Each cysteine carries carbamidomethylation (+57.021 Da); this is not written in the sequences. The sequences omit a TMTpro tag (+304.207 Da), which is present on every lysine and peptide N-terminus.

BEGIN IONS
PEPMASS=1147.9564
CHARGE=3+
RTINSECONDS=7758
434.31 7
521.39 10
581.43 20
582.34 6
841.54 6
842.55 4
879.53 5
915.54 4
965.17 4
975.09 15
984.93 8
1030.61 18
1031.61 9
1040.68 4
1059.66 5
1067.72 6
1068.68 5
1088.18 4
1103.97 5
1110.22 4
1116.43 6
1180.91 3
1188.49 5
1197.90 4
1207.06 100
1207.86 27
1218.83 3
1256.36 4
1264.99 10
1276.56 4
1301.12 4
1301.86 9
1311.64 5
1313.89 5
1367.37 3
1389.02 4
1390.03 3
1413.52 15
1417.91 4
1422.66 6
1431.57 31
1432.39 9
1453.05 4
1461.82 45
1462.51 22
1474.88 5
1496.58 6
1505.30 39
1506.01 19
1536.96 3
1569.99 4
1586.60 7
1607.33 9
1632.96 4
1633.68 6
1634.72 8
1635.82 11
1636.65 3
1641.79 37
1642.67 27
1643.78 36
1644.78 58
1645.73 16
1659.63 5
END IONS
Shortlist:
#1 ESPPTVDSTQQPNPLPLRLPEMEPLVPR: 90%
Mods: only the fixed ones
Chemical formula: C146[13C]7H250N38[15N]2O47S
Monoisotopic mass: 3440.8298 Da
Bonds covered: 11 of 27
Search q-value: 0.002
Species: Homo sapiens
Observed mass: 3440.847 Da
Order not fixed by the main ion series: P3-T5, S8-T9, P12-L19, P20-E21, M22-E23, P24-P27
Fragment annotation:
581.43,y(5)
841.54,y(7)
1067.72,y(9)
984.93,y(17)++
1207.06,y(21)++
1313.89,y(23)++
1505.30,y(27)++
434.31,b(1)
521.39,b(2)
915.54,b(6)
1030.61,b(7)
1218.83,b(9)
1474.88,b(11)
1188.49,b(19)++
1431.57,b(23)++
1634.72,b(27)++
582.34,y(5) isotope
842.55,y(7) isotope
1031.61,b(7) isotope
1068.68,y(9) isotope

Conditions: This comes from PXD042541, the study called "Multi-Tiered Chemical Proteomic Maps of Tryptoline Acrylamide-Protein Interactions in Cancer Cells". Organism(s): Homo sapiens. Sample details: strain: Ramos; material: cells. The digestion used trypsin. Fragmentation was carried out by CID. Low-resolution MS/MS; allow 0.5 m/z on fragment masses.